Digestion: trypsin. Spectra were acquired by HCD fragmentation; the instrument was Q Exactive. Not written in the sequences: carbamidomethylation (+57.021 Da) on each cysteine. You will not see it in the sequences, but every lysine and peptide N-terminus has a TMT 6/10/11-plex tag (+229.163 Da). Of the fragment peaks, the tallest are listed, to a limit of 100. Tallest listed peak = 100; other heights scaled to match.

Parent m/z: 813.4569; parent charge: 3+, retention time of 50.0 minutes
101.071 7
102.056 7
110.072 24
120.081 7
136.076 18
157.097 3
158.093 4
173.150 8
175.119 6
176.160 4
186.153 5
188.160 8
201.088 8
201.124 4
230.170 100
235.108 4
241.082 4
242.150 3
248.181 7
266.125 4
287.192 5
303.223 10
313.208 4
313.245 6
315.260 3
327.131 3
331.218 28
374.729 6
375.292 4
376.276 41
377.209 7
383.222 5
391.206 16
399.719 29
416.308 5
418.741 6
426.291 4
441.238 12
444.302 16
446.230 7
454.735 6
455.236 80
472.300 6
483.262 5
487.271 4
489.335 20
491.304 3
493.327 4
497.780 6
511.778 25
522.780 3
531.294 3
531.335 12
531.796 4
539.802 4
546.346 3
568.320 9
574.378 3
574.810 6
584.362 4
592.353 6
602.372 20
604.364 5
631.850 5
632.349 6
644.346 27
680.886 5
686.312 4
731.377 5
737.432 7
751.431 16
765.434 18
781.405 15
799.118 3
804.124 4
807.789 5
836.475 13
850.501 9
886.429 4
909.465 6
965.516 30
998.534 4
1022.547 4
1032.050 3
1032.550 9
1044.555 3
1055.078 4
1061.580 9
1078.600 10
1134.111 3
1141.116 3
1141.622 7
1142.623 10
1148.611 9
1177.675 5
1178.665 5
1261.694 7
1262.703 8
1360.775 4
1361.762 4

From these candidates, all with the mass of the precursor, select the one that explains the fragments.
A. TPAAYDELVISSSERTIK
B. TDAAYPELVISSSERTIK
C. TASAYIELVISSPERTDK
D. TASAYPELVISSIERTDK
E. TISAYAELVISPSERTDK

Which one? E, TISAYAELVISPSERTDK. The counts of b and y ions that match are 3 for A, 3 for B, 18 for C, 7 for D and 22 for E.

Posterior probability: 99%
Annotated peaks: {"y1": 376.276, "y2": 491.304, "y3": 592.353, "y4²⁺": 374.729, "y7": 1061.580, "y7²⁺": 531.294, "y8": 1148.611, "y8²⁺": 574.810, "y9": 1261.694, "y10": 1360.775, "y10²⁺": 680.886, "y11²⁺": 737.432, "b1": 331.218, "b2": 444.302, "b3": 531.335, "b4": 602.372, "b5": 765.434, "b6": 836.475, "b7": 965.516, "b8": 1078.600, "b9": 1177.675, "b17²⁺": 1032.050, "y7-NH3": 1044.555, "y7-NH3²⁺": 522.780, "b2-H2O": 426.291, "b4-H2O": 584.362, "a1": 303.223, "a2": 416.308, "a4": 574.378, "precursor-NH3³⁺": 807.789, "int(PSERTD)": 686.312, "Imm-E": 102.056, "Imm-Y": 136.076, "whole tag": 230.170, "y7²⁺ 13C": 531.796, "y9 13C": 1262.703}